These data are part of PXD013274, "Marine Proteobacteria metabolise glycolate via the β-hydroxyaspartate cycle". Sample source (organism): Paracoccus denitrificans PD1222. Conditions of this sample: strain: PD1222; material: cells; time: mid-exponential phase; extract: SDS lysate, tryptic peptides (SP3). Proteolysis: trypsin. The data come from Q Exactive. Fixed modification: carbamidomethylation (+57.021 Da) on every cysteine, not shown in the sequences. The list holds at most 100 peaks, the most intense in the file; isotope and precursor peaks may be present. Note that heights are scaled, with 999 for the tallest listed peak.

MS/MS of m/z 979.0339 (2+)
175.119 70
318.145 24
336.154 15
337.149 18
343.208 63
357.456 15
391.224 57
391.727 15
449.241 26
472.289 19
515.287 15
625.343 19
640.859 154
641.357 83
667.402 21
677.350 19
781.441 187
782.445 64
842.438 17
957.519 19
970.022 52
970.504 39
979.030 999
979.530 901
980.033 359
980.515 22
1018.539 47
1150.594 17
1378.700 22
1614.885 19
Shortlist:
* FSTLIDITAVDNPARPAR (90%)
Theoretical neutral mass: 1956.0429 Da; Precursor mass error: +5.3 ppm; Share of listed intensity explained: 92%; Protein match: NADH-quinone oxidoreductase chain 5 (nqo5, P29917); Protein positions: 58-75; Taxon: Paracoccus denitrificans
Fragment matches:
979.030 parent 2+
979.530 parent 2+ 13C
980.033 parent 2+ 13C2
781.441 y7
640.859 y12 2+
641.357 y12 2+ 13C
175.119 y1
782.445 y7 13C
343.208 y3
970.022 parent-H2O 2+
970.504 parent-NH3 2+
449.241 b4
318.145 b3-H2O
1378.700 y13-NH3
667.402 y6
677.350 b6
1150.594 y11-NH3
336.154 b3